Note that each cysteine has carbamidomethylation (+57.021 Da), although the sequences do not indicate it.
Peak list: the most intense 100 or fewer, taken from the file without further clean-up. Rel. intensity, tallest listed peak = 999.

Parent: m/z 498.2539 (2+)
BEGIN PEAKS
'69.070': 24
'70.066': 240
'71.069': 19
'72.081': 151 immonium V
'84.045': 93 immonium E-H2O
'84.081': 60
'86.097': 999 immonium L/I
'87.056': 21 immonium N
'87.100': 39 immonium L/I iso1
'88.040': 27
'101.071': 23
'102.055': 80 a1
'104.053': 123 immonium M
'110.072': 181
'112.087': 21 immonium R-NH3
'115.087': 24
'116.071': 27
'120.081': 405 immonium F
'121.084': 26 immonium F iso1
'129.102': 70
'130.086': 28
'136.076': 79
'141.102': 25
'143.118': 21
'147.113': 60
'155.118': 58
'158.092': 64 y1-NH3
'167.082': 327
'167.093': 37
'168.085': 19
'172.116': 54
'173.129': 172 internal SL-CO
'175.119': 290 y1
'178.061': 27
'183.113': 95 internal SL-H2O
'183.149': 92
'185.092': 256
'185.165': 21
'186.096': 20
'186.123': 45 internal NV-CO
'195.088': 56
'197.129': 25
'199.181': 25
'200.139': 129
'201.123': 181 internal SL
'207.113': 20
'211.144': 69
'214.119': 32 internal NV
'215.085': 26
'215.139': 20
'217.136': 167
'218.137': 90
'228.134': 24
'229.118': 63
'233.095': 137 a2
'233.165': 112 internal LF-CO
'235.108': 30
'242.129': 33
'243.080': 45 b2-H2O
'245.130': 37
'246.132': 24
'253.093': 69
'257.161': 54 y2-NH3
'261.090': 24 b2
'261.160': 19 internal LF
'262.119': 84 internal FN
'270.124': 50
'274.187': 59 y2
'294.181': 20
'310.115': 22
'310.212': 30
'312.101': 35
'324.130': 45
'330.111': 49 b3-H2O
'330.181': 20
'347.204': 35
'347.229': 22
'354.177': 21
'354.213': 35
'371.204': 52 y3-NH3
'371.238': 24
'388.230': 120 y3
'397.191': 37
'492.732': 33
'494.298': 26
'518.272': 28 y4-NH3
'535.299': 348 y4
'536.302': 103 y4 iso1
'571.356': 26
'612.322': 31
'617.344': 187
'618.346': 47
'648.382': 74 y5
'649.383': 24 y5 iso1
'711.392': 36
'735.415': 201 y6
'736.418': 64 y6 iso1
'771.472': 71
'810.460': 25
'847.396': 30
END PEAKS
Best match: EMSLFNVR (0.99)
Mods: none
Formula: C43H70N12O13S
Monoisotopic mass: 994.4906 Da
Precursor error: +2.7 ppm
Matched intensity: 55%
Species: Staphylococcus aureus
Neutral mass: 994.493 Da
Residues the ladder does not order: E1-M2

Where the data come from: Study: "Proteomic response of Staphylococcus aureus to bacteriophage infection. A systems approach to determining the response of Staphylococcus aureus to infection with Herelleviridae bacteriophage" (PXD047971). The specimen is from Staphylococcus aureus. Recorded for this sample: strain: SA191REV (sequence type 239); material: cells; medium: LB. Enzyme: trypsin. Analysis was carried out on Q Exactive HF.